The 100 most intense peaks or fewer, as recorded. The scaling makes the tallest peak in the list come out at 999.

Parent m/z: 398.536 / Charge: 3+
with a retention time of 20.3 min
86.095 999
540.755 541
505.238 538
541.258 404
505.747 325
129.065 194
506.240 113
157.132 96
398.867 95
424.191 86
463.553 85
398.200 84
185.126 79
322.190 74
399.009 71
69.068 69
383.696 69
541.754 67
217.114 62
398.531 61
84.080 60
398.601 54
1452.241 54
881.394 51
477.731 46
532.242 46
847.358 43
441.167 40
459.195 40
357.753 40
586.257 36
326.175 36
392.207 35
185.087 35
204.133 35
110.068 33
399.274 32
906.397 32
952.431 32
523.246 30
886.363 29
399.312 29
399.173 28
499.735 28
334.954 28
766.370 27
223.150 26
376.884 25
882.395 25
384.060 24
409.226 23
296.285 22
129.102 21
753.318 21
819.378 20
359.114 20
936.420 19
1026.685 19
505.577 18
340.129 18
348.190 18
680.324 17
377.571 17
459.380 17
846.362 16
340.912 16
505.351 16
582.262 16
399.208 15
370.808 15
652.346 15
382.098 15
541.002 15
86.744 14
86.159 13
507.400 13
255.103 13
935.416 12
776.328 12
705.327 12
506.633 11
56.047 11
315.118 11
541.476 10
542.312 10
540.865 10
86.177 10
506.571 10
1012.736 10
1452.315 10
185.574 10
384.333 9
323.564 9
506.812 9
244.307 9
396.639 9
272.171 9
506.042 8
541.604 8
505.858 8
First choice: IAGADDRFNSK
Reliability: 99%
Competing matches: none
Mods: none | Elemental formula: C50H80N16O18 | Monoisotopic mass: 1192.5836 Da | Bonds covered: 7 of 10 | Protein: NADH dehydrogenase (nuoB, I3R385) | Species: Haloferax mediterranei | Observed mass: 1192.586 Da | Order not fixed by the main ion series: R7-F8, N9-K11
Ions assigned: 84.08 Imm-K-17, 86.10 Imm-L/I, 129.07 int AG, 129.10 y1-18, 157.13 a2, 185.13 b2, 217.11 y2-17, 326.18 y5^2, 348.19 y3, 383.70 y6^2, 398.53 precursor^3, 505.24 y9^2, 532.24 y10-17^2, 540.76 y10^2, 541.26 y10^2+i, 766.37 y6, 881.39 y7, 882.40 y7+i, 935.42 y8-17, 952.43 y8

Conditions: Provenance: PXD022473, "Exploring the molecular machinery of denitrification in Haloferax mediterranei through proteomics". Sample from Haloferax mediterranei ATCC 33500. Conditions of this sample: strain: R-4 (ATCC 33500); material: membrane fraction (detergent micelles); genotype: wild type; treatment: anaerobic with 50 mM nitrate (denitrifying); time: 6 days anaerobic incubation; medium: 20% salt water with 0.5% yeast extract; extract: Triton X-100 solubilised membrane proteins; method: reversed-phase peptide LC, positive ESI QTOF, Auto MS/MS. Digestion protease: trypsin. These are CID spectra.